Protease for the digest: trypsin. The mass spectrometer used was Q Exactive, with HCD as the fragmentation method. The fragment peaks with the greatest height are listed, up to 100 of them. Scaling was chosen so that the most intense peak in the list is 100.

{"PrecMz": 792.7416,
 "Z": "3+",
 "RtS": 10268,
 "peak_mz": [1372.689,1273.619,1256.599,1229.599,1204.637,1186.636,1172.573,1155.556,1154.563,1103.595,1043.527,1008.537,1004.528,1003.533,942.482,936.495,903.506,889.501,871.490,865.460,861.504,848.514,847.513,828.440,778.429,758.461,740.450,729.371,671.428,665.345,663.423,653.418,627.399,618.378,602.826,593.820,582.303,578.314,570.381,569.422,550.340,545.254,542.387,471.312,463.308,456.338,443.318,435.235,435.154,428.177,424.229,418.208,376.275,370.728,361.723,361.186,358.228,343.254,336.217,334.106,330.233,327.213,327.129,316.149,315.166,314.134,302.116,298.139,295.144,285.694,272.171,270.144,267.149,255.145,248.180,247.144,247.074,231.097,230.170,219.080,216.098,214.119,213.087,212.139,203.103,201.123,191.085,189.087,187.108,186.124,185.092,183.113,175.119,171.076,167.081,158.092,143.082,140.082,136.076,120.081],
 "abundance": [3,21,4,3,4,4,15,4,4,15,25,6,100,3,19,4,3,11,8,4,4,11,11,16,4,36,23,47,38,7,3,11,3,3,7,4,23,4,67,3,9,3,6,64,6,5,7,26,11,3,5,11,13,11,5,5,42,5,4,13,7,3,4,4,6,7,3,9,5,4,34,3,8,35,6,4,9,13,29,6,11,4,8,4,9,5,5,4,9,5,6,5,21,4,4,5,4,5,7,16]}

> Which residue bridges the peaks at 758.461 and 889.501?
A difference of 131.040 is observed; it matches methionine (M), residue mass 131.040.

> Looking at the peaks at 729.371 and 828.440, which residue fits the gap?
The distance between the peaks is 99.069, which fits the residue mass of valine (V), 99.068.

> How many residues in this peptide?
A total of 18 residues.

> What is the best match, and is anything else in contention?
[TMT6plex]-QLVTSMDVTETNVFFYPR, secure, 99%

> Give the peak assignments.
ion	m/z
b7	1004.528
b3	570.381
b2	471.312
y5	729.371
b1	358.228
b4	671.428
b5	758.461
y2-NH3	255.145
y2	272.171
whole tag	230.170
y3	435.235
y8	1043.527
y4	582.303
b5-H2O	740.450
y1	175.119
y10	1273.619
y7	942.482
y6	828.440
F immonium	120.081
b8	1103.595
y9	1172.573
internal-TE	231.097
internal-SMD	334.106
internal-TN	216.098
b4-H2O	653.418
b6	889.501
y3-NH3	418.208
internal-TSMD	435.154
internal-TE-CO	203.103
internal-DVT-H2O	298.139
internal-MD	247.074
internal-FF-CO	267.149
internal-TE-H2O	213.087
b6-H2O	871.490
a1	330.233
Y immonium	136.076
a2	443.318
internal-TNV	315.166
internal-SM	219.080
a3	542.387
internal-FF	295.144
internal-NVF	361.186
internal-SM-CO	191.085
internal-VT	201.123
internal-VT-H2O	183.113
y1-NH3	158.092
internal-NV-CO	186.124
y9-NH3	1155.556
internal-NV	214.119
internal-TS-H2O	171.076
y10-NH3	1256.599
y9-H2O	1154.563
internal-VF	247.144
internal-DVT	316.149
internal-TS	189.087
b9-H2O	1186.636
b9	1204.637
a6	861.504
y11	1372.689

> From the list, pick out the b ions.
b1, b2, b3, b4, b5, b6, b7, b8 and b9.

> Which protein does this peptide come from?
Protein transport protein Sec24C (SEC24C, P53992), residues 933 to 950.

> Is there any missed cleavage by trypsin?
It has none.

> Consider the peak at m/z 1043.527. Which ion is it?
m/z 1043.527: y8, the last 8 residues (TNVFFYPR), charge 1+.